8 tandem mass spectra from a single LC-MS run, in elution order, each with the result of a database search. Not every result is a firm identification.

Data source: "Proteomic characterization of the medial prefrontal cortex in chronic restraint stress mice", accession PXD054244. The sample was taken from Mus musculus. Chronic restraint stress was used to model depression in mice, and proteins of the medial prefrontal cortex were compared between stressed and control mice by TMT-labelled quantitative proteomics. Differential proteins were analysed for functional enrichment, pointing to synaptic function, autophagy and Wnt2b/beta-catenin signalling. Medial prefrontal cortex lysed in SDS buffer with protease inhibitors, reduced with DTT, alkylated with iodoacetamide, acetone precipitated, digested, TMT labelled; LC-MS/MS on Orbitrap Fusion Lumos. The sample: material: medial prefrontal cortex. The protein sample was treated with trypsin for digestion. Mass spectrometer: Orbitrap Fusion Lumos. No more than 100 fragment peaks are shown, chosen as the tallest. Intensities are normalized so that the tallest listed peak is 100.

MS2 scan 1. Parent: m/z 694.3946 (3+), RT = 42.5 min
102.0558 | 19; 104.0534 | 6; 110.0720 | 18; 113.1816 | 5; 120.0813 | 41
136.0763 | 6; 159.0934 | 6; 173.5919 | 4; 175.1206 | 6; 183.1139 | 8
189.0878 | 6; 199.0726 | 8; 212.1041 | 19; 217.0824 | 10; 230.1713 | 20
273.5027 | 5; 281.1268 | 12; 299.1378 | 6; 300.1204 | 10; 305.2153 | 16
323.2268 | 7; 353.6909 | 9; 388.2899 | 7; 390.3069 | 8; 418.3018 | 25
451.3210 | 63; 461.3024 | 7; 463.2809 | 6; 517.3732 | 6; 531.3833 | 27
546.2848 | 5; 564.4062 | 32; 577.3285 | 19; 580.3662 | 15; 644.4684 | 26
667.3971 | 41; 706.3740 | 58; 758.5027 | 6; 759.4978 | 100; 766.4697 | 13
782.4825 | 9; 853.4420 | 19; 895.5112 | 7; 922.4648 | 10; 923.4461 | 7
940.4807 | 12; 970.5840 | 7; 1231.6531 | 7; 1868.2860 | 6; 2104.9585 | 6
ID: [+304.2071]-ILLDPNSEEVSEK[+304.2071], confident
Fragment assignments: 102.0558 = imm(E) | 189.0878 = int SE-CO | 199.0726 = int SE-H2O | 212.1041 = int PN | 217.0824 = int SE | 281.1268 = int PNS-H2O | 299.1378 = int PNS | 305.2153 = whole tag | 390.3069 = a1 | 418.3018 = b1 | 451.3210 = y1 | 531.3833 = b2 | 580.3662 = y2 | 644.4684 = b3 | 667.3971 = y3 | 759.4978 = b4 | 766.4697 = y4 | 895.5112 = y5 | 970.5840 = b6
Further peaks fit a co-eluting peptide: [+304.2071]-SANEFSETESMLK[+304.2071], 3+, precursor 694.36. Ions: 564.4062 = y2 | 577.3285 = b3 | 706.3740 = b4 | 782.4825 = y4 | 853.4420 = b5

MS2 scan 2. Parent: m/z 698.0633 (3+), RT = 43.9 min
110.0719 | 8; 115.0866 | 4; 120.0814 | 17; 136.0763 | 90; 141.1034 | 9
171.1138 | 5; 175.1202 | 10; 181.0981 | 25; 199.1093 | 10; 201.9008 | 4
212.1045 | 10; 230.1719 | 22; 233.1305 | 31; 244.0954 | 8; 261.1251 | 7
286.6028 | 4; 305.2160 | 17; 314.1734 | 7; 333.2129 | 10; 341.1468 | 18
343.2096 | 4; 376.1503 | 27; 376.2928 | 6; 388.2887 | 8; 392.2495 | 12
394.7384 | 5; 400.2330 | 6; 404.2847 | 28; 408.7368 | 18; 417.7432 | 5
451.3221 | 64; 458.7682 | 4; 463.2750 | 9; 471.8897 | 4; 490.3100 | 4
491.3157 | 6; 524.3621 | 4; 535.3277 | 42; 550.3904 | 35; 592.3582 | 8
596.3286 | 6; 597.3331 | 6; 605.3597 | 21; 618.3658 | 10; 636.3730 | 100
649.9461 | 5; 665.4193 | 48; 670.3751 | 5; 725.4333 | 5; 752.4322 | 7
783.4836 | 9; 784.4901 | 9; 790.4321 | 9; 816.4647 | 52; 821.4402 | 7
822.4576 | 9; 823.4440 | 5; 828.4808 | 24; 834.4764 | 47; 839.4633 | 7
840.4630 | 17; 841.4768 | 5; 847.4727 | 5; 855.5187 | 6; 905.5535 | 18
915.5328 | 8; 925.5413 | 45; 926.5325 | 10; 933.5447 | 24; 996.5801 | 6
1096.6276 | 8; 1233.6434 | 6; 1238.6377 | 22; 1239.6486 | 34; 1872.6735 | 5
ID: [+304.2071]-VMTPTVYAPYDVK[+304.2071], confident
Fragment assignments: 136.0763 = imm(Y) | 171.1138 = int TP-CO | 181.0981 = int TP-H2O | 199.1093 = int TP | 233.1305 = int PY-CO | 261.1251 = int PY | 305.2160 = whole tag | 333.2129 = y3(2+) | 376.1503 = int PYD | 376.2928 = a1 | 404.2847 = b1 | 451.3221 = y1 | 463.2750 = y5(2+) | 535.3277 = b2 | 550.3904 = y2 | 618.3658 = b3-H2O | 636.3730 = b3 | 665.4193 = y3 | 816.4647 = b5-H2O | 828.4808 = y4 | 834.4764 = b5 | 905.5535 = a6 | 915.5328 = b6-H2O | 925.5413 = y5 | 933.5447 = b6 | 996.5801 = y6

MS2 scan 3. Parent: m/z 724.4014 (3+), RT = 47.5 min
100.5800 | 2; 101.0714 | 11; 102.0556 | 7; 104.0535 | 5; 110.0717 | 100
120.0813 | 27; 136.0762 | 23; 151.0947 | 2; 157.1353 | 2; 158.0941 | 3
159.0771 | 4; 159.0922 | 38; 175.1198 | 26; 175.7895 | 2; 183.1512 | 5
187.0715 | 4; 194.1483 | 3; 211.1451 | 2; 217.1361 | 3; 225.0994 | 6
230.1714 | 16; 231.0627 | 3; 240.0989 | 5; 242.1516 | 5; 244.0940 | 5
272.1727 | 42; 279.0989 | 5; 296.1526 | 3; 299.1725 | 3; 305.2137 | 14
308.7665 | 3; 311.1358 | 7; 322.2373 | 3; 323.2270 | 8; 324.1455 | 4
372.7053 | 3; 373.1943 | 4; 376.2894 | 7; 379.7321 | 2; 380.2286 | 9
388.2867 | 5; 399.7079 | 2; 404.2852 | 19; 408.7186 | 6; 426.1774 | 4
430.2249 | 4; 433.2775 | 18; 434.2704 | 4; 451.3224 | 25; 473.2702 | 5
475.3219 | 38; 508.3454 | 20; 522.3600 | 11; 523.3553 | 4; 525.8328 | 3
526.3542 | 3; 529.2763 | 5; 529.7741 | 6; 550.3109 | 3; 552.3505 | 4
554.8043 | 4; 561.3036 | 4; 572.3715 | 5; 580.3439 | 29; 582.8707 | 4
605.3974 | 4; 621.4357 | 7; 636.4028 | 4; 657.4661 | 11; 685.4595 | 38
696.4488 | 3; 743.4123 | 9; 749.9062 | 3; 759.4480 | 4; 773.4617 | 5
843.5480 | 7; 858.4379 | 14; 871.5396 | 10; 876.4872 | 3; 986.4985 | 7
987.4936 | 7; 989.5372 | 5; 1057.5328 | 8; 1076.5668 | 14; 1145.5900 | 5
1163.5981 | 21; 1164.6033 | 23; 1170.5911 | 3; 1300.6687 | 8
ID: [+304.2071]-VAPLWHSSSEVLSLADR, confident
Fragment assignments: 102.0556 = imm(E) | 110.0717 = imm(H) | 158.0941 = y1-NH3 | 159.0922 = imm(W) | 175.1198 = y1 | 305.2137 = whole tag | 376.2894 = a1 | 404.2852 = b1 | 475.3219 = b2 | 529.7741 = y10-H2O(2+) | 561.3036 = y5 | 572.3715 = b3 | 657.4661 = a4 | 685.4595 = b4 | 773.4617 = y7 | 843.5480 = a5 | 871.5396 = b5 | 989.5372 = y9 | 1076.5668 = y10 | 1145.5900 = y11-H2O | 1163.5981 = y11 | 1164.6033 = y11 13C | 1300.6687 = y12
Further peaks fit a co-eluting peptide: [+304.2071]-QFYDQALQQAVMDDDANNAK[+304.2071], 4+, precursor 724.12. Ions: 451.3224 = y1 | 522.3600 = y2 | 580.3439 = b2 | 636.4028 = y3 | 743.4123 = b3 | 858.4379 = b4 | 986.4985 = b5 | 1057.5328 = b6

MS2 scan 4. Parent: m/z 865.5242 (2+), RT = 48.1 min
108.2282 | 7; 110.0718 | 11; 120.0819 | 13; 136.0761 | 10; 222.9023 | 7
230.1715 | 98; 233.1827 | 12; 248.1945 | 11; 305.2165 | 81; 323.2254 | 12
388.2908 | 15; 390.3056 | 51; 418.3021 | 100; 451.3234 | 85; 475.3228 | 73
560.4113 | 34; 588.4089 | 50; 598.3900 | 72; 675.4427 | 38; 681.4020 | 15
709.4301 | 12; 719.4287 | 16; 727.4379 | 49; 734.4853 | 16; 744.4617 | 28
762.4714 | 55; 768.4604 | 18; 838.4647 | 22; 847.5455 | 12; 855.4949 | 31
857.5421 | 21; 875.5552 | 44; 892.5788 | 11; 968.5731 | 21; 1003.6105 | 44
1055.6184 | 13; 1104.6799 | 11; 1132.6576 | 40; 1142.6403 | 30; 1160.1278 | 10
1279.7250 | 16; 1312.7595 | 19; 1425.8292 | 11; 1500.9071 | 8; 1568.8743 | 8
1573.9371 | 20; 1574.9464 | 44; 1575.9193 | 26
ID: [+304.2071]-LGISSLQEFK[+304.2071], confident
Fragment assignments: 120.0819 = imm(F) | 305.2165 = whole tag | 390.3056 = a1 | 418.3021 = b1 | 451.3234 = y1 | 475.3228 = b2 | 560.4113 = a3 | 588.4089 = b3 | 598.3900 = y2 | 675.4427 = b4 | 709.4301 = y3-H2O | 727.4379 = y3 | 744.4617 = b5-H2O | 762.4714 = b5 | 838.4647 = y4-NH3 | 855.4949 = y4 | 857.5421 = b6-H2O | 875.5552 = b6 | 968.5731 = y5 | 1003.6105 = b7 | 1055.6184 = y6 | 1132.6576 = b8 | 1142.6403 = y7 | 1279.7250 = b9 | 1312.7595 = y9

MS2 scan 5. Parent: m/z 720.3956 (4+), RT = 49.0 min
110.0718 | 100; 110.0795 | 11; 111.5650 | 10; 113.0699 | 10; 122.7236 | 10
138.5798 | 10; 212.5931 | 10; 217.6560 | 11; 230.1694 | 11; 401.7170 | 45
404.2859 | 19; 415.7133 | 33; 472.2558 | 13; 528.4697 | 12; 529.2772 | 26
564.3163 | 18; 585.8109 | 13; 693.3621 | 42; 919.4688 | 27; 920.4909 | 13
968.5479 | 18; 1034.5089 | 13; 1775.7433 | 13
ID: [+304.2071]-VC[+57.0215]EHLNLLEK[+304.2071]DYFGLTYR, confident
Fragment assignments: 110.0718 = imm(H) | 404.2859 = b1 | 415.7133 = b4(2+) | 472.2558 = b5(2+) | 529.2772 = b6(2+) | 564.3163 = b2 | 585.8109 = b7(2+) | 693.3621 = b3 | 919.4688 = y7 | 968.5479 = y13(2+) | 1034.5089 = y8

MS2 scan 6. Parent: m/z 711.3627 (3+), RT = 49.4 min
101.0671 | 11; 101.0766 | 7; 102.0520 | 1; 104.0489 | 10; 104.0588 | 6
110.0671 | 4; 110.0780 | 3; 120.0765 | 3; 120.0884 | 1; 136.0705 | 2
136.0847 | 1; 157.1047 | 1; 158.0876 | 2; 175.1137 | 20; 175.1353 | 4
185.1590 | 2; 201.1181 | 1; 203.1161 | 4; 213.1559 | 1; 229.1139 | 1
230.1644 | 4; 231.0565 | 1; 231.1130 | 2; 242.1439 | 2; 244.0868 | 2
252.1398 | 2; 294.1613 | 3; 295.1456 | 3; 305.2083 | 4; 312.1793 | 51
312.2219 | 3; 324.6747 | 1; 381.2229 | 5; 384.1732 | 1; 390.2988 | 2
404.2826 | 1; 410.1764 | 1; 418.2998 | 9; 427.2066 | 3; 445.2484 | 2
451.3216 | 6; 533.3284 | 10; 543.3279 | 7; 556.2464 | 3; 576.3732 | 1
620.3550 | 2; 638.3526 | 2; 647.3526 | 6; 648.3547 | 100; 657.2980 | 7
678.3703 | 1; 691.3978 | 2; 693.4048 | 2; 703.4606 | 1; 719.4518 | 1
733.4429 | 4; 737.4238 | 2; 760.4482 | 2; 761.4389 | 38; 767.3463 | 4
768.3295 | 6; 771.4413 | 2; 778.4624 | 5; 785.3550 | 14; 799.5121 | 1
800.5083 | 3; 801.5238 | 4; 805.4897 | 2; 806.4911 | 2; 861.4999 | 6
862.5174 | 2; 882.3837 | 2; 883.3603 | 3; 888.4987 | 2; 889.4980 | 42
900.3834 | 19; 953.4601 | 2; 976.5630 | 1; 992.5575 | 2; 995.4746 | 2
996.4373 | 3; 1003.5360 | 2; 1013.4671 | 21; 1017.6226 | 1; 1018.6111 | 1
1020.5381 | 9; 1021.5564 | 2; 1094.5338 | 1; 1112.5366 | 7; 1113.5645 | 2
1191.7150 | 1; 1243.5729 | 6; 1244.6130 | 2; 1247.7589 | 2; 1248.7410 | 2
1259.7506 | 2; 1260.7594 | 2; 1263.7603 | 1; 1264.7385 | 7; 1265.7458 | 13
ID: [+304.2071]-IDDLQMVLNQTEDHR as its M+1 isotope, probable
Fragment assignments: 312.1793 = y2 | 384.1732 = y6-H2O(2+) | 410.1764 = y3-NH3 | 418.2998 = b1 | 427.2066 = y3 | 533.3284 = b2 | 556.2464 = y4 | 620.3550 = a3 | 648.3547 = b3 | 657.2980 = y5 | 733.4429 = a4 | 761.4389 = b4 | 767.3463 = y6-H2O | 768.3295 = y6-NH3 | 785.3550 = y6 | 861.4999 = a5 | 889.4980 = b5 | 1020.5381 = b6 | 1094.5338 = y9-NH3

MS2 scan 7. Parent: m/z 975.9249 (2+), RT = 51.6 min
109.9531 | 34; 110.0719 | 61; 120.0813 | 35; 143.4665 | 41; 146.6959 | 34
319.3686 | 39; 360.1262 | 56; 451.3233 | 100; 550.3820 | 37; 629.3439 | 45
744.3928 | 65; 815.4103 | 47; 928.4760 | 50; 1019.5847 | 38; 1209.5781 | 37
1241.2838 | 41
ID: [+42.0106]-MEGVDC[+57.0215]SMALADAAAGSPR, possible
Fragment assignments: 360.1262 = b3 | 629.3439 = y7 | 815.4103 = y9 | 928.4760 = y10

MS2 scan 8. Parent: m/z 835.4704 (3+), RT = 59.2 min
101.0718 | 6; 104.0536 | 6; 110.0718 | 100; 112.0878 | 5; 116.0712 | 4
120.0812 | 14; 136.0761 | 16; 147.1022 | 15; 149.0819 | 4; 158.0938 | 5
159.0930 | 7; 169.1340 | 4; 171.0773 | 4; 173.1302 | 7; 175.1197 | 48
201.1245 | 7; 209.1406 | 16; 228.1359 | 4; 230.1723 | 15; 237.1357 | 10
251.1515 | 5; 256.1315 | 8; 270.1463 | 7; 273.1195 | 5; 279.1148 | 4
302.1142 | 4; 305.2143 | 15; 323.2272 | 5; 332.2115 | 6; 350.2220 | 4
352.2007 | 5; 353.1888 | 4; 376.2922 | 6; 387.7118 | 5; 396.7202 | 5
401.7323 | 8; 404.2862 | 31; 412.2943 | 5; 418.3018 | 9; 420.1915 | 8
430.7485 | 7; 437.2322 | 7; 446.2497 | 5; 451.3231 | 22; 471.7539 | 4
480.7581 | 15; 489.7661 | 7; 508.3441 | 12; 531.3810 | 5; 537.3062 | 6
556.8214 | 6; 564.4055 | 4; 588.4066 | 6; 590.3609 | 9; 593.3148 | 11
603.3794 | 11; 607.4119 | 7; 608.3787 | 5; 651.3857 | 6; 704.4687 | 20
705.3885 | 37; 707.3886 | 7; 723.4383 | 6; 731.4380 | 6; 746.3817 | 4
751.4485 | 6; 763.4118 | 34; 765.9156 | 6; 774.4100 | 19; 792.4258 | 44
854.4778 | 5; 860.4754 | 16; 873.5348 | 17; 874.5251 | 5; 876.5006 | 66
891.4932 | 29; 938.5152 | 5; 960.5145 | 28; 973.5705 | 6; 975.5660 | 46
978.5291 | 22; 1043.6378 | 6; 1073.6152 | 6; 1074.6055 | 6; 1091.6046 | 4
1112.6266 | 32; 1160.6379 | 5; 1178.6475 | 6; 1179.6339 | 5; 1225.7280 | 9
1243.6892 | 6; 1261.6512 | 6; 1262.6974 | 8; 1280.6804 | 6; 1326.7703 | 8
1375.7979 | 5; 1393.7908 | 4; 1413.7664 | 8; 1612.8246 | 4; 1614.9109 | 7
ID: [+304.2071]-VWDSVSLSTLHVLGLGVFDR, confident
Fragment assignments: 110.0718 = imm(H) | 112.0878 = imm(R-NH3) | 120.0812 = imm(F) | 158.0938 = y1-NH3 | 159.0930 = imm(W) | 173.1302 = int SL-CO | 175.1197 = y1 | 201.1245 = int SL | 209.1406 = int HV-CO | 228.1359 = int GLG | 237.1357 = int HV | 251.1515 = int LH | 273.1195 = y2-NH3 | 302.1142 = int WD | 305.2143 = whole tag | 350.2220 = int LHV | 352.2007 = int TLH | 376.2922 = a1 | 404.2862 = b1 | 420.1915 = y3-NH3 | 556.8214 = y10(2+) | 590.3609 = b2 | 593.3148 = y5 | 705.3885 = b3 | 707.3886 = y13(2+) | 746.3817 = y7-NH3 | 763.4118 = y7 | 774.4100 = b4-H2O | 792.4258 = b4 | 876.5006 = y8 | 891.4932 = b5 | 960.5145 = b6-H2O | 975.5660 = y9 | 978.5291 = b6 | 1073.6152 = b7-H2O | 1091.6046 = b7 | 1112.6266 = y10 | 1160.6379 = b8-H2O | 1178.6475 = b8 | 1225.7280 = y11 | 1326.7703 = y12 | 1413.7664 = y13